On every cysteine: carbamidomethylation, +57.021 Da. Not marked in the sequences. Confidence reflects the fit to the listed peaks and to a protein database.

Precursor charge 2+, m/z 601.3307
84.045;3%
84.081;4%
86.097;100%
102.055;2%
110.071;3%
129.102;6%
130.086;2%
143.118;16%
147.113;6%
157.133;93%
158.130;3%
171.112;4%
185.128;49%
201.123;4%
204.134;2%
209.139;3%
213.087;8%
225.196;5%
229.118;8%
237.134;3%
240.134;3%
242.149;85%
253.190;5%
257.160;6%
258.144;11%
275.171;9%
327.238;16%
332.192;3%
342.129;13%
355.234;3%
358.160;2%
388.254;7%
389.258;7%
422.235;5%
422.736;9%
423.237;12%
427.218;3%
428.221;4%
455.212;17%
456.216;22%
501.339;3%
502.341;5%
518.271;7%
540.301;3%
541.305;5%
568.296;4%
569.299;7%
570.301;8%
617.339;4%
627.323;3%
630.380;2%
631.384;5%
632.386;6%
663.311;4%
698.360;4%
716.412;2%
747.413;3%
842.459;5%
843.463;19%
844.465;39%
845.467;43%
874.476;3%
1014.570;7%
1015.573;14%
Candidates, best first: {"IDVSAVVWQGK": "99%"}
Molecular formula: C55H88N14O16 | Calculated monoisotopic mass: 1200.6503 Da | Precursor mass error: -2.8 ppm | Explained intensity: 20% | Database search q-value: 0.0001 | Source protein: Carbohydrate kinase PfkB domain-containing protein (khk, A0A8P4FYJ3) | Order not fixed by the main ion series: I1-D2, S4-A5
Peak annotations:
  84.045 immonium Q-NH3
  84.081 immonium K-NH3
  86.097 immonium L/I
  129.102 y1-H2O
  130.086 y1-NH3
  147.113 y1
  201.123 a2
  204.134 y2
  229.118 b2
  332.192 y3
  518.271 y4
  617.339 y5
  716.412 y6
  874.476 y8

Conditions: Sampled organism(s): Dicentrarchus labrax. The sample: material: liver; time: 85 days of feeding. Proteins were cut into peptides with trypsin. Spectra from Q Exactive.